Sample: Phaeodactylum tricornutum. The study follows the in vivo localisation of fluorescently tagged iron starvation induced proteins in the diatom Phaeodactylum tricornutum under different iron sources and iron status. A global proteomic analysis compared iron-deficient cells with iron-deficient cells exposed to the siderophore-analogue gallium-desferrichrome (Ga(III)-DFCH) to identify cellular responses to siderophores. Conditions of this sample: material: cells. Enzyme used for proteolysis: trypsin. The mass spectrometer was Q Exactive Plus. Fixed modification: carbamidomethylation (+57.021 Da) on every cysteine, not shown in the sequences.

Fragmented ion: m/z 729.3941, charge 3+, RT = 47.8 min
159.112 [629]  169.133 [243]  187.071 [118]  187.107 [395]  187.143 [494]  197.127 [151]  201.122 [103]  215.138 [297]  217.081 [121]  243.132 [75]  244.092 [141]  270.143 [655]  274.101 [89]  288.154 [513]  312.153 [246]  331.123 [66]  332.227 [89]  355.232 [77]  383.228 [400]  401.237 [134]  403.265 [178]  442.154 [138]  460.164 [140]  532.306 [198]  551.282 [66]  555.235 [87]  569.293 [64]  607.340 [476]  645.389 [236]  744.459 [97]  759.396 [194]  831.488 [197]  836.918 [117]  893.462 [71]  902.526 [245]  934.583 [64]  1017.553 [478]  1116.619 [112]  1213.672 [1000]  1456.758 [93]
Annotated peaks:
- 332.227: y3
- 403.265: y4
- 532.306: y5
- 645.389: y6
- 744.459: y7
- 831.488: y8
- 902.526: y9
- 1017.553: y10
- 1116.619: y11
- 1213.672: y12
- 607.340: y12²⁺
- 1456.758: y15
- 836.918: y17²⁺
- 893.462: y18²⁺
- 187.107: b2
- 288.154: b3
- 401.237: b4
- 270.143: b3-H2O
- 383.228: b4-H2O
- 159.112: a2
- 169.133: int PV-CO
- 187.071: int EG
- 187.143: int TI-CO
- 197.127: int PV
- 201.122: int VT
- 215.138: int TI
- 217.081: int SE
- 243.132: int IE
- 244.092: int EGG
- 274.101: int SEG
- 312.153: int PVD
- 331.123: int SEGG
- 569.293: int PVDASV
Candidate: SVTILSEGGEPVDASVIEAGKK
P(correct): 90%
Modified residues: none
Chemical formula: C94H160N24O35
Calculated monoisotopic mass: 2185.1478 Da
Error: +5.8 ppm
Matched intensity: 92%
Backbone bonds with an ion: 15 of 21
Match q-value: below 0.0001
Source protein: Cytosol aminopeptidase domain-containing protein (PTTT1_LOCUS52134, A0A8J9XCY1)
Residues: 98-119
Protein's organism: Phaeodactylum tricornutum
Neutral mass: 2185.160 Da
Order taken from the database: S1-V2, S6-E7, G8-E10, G20-K22